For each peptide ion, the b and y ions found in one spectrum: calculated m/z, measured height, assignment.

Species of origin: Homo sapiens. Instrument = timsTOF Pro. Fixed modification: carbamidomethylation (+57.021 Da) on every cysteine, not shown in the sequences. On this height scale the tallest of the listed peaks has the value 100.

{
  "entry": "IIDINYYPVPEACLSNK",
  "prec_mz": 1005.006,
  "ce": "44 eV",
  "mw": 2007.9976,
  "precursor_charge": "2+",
  "peaks": [
  {"mz": 261.1557, "ab": 35, "label": "y2"},
  {"mz": 342.2024, "ab": 27, "label": "b3"},
  {"mz": 348.1877, "ab": 39, "label": "y3"},
  {"mz": 455.2864, "ab": 47, "label": "b4"},
  {"mz": 461.2718, "ab": 26, "label": "y4"},
  {"mz": 569.3293, "ab": 22, "label": "b5"},
  {"mz": 621.3025, "ab": 35, "label": "y5"},
  {"mz": 692.3396, "ab": 18, "label": "y6"},
  {"mz": 732.3926, "ab": 61, "label": "b6"},
  {"mz": 895.4560, "ab": 44, "label": "b7"},
  {"mz": 918.4349, "ab": 66, "label": "y8"},
  {"mz": 992.5088, "ab": 26, "label": "b8"},
  {"mz": 1017.5034, "ab": 33, "label": "y9"},
  {"mz": 1091.5771, "ab": 22, "label": "b9"},
  {"mz": 1114.5562, "ab": 100, "label": "y10"},
  {"mz": 1277.6195, "ab": 21, "label": "y11"},
  {"mz": 1440.6827, "ab": 15, "label": "y12"},
  {"mz": 1554.7257, "ab": 20, "label": "y13"}
]
}

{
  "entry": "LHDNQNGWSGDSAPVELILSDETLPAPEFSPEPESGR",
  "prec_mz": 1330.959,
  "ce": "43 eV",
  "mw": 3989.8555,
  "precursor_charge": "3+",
  "peaks": [
  {"mz": 608.2787, "ab": 87, "label": "b5"},
  {"mz": 616.2831, "ab": 93, "label": "y11(2+)"},
  {"mz": 700.3281, "ab": 100, "label": "y13(2+)"},
  {"mz": 771.3632, "ab": 60, "label": "y7"},
  {"mz": 858.3952, "ab": 56, "label": "y8"},
  {"mz": 965.4224, "ab": 41, "label": "b8"},
  {"mz": 1086.0288, "ab": 66, "label": "y20(2+)"},
  {"mz": 1231.5590, "ab": 49, "label": "y11"},
  {"mz": 1240.0723, "ab": 63, "label": "b23(2+)"},
  {"mz": 1296.6143, "ab": 61, "label": "b24(2+)"},
  {"mz": 1305.1527, "ab": 53, "label": "y24(2+)"},
  {"mz": 1380.6592, "ab": 65, "label": "b26(2+)"},
  {"mz": 1399.6488, "ab": 44, "label": "y13"}
]
}

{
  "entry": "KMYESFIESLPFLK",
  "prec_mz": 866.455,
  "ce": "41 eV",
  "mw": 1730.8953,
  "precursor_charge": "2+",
  "peaks": [
  {"mz": 423.2061, "ab": 100, "label": "b3"},
  {"mz": 504.3181, "ab": 92, "label": "y4"},
  {"mz": 552.2487, "ab": 71, "label": "b4"},
  {"mz": 617.4021, "ab": 78, "label": "y5"},
  {"mz": 639.2807, "ab": 67, "label": "b5"},
  {"mz": 704.4341, "ab": 71, "label": "y6"},
  {"mz": 786.3491, "ab": 93, "label": "b6"},
  {"mz": 833.4767, "ab": 62, "label": "y7"},
  {"mz": 899.4332, "ab": 41, "label": "b7"},
  {"mz": 946.5608, "ab": 54, "label": "y8"},
  {"mz": 1028.4757, "ab": 40, "label": "b8"},
  {"mz": 1093.6292, "ab": 64, "label": "y9"},
  {"mz": 1180.6613, "ab": 42, "label": "y10"},
  {"mz": 1309.7039, "ab": 62, "label": "y11"},
  {"mz": 1472.7672, "ab": 46, "label": "y12"}
]
}

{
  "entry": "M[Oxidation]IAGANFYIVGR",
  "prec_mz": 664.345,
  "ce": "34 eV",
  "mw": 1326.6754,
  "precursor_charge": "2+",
  "peaks": [
  {"mz": 232.1404, "ab": 78, "label": "y2"},
  {"mz": 261.1267, "ab": 47, "label": "b2"},
  {"mz": 331.2088, "ab": 58, "label": "y3"},
  {"mz": 332.1638, "ab": 62, "label": "b3"},
  {"mz": 389.1853, "ab": 26, "label": "b4"},
  {"mz": 444.2929, "ab": 43, "label": "y4"},
  {"mz": 607.3562, "ab": 41, "label": "y5"},
  {"mz": 721.3338, "ab": 54, "label": "b7"},
  {"mz": 754.4246, "ab": 33, "label": "y6"},
  {"mz": 868.4676, "ab": 52, "label": "y7"},
  {"mz": 939.5047, "ab": 42, "label": "y8"},
  {"mz": 996.5261, "ab": 100, "label": "y9"},
  {"mz": 1067.5632, "ab": 69, "label": "y10"},
  {"mz": 1096.5496, "ab": 24, "label": "b10"},
  {"mz": 1180.6473, "ab": 42, "label": "y11"}
]
}

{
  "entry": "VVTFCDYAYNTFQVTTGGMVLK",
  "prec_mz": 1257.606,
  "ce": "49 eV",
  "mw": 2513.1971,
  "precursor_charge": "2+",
  "peaks": [
  {"mz": 547.3272, "ab": 86, "label": "y5"},
  {"mz": 604.3487, "ab": 64, "label": "y6"},
  {"mz": 607.2908, "ab": 62, "label": "b5"},
  {"mz": 705.3964, "ab": 85, "label": "y7"},
  {"mz": 806.4440, "ab": 38, "label": "y8"},
  {"mz": 885.3811, "ab": 100, "label": "b7"},
  {"mz": 905.5125, "ab": 38, "label": "y9"},
  {"mz": 956.4182, "ab": 96, "label": "b8"},
  {"mz": 1033.5710, "ab": 64, "label": "y10"},
  {"mz": 1119.4816, "ab": 61, "label": "b9"},
  {"mz": 1233.5245, "ab": 52, "label": "b10"},
  {"mz": 1281.6871, "ab": 64, "label": "y12"},
  {"mz": 1395.7301, "ab": 41, "label": "y13"},
  {"mz": 1558.7933, "ab": 78, "label": "y14"}
]
}